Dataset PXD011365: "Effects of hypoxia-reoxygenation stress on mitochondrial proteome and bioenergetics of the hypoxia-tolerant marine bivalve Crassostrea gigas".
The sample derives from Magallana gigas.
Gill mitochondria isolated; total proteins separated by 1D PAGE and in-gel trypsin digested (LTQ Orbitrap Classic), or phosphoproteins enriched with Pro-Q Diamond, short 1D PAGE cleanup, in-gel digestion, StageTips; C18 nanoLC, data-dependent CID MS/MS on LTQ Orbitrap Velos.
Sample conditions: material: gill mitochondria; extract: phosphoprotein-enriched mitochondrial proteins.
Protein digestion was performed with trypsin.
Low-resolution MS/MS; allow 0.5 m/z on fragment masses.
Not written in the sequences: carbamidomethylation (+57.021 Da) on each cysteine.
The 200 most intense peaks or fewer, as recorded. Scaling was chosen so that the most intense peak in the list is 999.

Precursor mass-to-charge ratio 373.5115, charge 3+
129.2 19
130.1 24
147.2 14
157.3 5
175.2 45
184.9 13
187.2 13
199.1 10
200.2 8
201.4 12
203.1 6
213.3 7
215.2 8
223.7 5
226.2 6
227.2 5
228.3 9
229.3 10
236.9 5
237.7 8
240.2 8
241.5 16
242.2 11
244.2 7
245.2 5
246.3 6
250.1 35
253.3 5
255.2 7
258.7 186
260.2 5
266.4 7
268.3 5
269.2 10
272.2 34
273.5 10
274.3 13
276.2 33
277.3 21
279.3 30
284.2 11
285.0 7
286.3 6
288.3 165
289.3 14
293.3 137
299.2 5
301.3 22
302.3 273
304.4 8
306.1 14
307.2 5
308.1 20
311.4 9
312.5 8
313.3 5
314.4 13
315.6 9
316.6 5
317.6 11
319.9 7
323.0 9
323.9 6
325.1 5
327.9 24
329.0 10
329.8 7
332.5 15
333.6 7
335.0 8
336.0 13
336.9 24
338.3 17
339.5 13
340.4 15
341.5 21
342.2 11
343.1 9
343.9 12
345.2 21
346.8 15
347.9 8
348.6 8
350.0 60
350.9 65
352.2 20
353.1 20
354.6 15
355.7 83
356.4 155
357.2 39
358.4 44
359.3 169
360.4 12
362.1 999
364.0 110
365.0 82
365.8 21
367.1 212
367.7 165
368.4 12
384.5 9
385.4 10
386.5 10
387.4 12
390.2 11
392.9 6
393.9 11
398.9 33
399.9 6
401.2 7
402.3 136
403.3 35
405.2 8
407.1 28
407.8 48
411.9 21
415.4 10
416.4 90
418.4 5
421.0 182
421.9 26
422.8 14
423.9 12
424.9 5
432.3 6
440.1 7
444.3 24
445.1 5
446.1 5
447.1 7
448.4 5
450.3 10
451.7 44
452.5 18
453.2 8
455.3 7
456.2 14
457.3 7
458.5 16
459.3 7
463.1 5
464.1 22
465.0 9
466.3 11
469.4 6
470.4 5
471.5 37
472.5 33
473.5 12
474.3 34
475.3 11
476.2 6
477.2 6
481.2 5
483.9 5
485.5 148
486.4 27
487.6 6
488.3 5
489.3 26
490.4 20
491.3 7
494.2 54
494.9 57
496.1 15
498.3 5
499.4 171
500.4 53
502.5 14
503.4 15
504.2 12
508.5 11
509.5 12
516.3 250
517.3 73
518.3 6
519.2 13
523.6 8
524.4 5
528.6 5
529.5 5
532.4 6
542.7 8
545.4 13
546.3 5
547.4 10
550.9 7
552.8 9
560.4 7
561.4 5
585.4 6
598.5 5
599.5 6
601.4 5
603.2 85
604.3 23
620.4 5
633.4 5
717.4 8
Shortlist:
  DRDSENNLR 0.99
Calculated mass: 1117.5112 Da; Precursor mass error: +1.3 ppm; Share of listed intensity explained: 33%; Cleavages seen: 7 of 8; Neutral mass: 1117.513 Da; Order not fixed by the main ion series: D1-R2
Matched peaks: 302.3 = b5++, 516.3 = y4, 367.1 = y6++, 258.7 = y4++, 359.3 = b6++ or a3, 288.3 = y2, 367.7 = parent-H2O+++, 293.3 = b5-H2O++, 402.3 = y3, 416.4 = b7++, 603.2 = b5, 517.3 = y4 iso1, 175.2 = y1, 403.3 = y3 iso1, 474.3 = b4, 272.2 = b2, 604.3 = b5 iso1, 475.3 = b4 iso1